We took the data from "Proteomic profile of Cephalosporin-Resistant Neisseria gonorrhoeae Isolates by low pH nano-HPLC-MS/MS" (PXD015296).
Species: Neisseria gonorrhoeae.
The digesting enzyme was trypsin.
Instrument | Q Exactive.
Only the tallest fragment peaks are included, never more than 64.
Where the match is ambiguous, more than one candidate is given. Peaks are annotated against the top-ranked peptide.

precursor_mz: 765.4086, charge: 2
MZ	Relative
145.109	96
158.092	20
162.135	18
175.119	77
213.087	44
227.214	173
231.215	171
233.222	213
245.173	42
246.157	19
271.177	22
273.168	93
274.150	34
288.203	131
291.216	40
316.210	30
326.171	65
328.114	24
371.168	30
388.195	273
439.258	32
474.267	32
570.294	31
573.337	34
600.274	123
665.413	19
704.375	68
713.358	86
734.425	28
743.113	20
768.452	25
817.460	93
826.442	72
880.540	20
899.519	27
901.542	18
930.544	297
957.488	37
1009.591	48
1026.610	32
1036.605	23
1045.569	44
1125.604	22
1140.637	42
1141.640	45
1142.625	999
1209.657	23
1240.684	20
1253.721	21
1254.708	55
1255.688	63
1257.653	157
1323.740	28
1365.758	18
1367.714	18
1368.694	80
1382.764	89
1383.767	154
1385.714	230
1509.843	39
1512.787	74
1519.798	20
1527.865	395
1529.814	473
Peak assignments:
mz,ion
145.109,cleaved tag
158.092,y1-NH3
175.119,y1
213.087,internal DP
245.173,a1
271.177,y2-NH3
273.168,b1
288.203,y2
326.171,internal PDI
328.114,internal DPD
371.168,b2-NH3
388.195,b2
439.258,internal PDII
474.267,y4
570.294,internal PDIIM
573.337,y5
600.274,b4
704.375,y6
713.358,b5
817.460,y7
826.442,b6
930.544,y8
957.488,b7
1045.569,y9
1125.604,y10-NH3
1142.625,y10
1257.653,y11
1529.814,prec
Match: (itraq4)-QDPDIIMVGEIR, probability 99%
PTMs: an iTRAQ 4-plex tag on the N-terminus
Elemental formula: C63[13C]3H112N17[15N]O21S
Precursor error: -1.0 ppm
Share of listed intensity explained: 60%
Cleavages seen: 10 of 11
Observed mass: 1528.803 Da
Residues the ladder does not order: G9-E10